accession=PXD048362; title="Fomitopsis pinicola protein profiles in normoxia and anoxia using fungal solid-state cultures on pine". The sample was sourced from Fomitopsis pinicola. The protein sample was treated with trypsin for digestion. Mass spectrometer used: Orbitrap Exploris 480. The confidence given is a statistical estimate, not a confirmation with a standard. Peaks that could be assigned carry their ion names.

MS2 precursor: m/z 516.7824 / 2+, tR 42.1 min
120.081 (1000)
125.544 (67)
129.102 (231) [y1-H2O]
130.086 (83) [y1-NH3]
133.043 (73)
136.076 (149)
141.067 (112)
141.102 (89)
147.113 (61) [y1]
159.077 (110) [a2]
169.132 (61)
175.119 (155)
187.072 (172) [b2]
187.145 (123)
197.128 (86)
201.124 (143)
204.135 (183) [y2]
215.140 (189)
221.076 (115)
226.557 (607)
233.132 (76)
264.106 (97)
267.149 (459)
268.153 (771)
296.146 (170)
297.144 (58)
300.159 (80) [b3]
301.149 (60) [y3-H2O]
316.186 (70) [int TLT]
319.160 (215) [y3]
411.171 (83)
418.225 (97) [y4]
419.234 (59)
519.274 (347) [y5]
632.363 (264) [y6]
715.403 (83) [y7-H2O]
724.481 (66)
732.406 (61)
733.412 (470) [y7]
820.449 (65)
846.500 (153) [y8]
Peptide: ADITLTVDGK
Estimated confidence: 0.99
Modifications: none
Precursor error: +0.3 ppm
Intensity explained: 35%
Cleavages seen: 8 of 9
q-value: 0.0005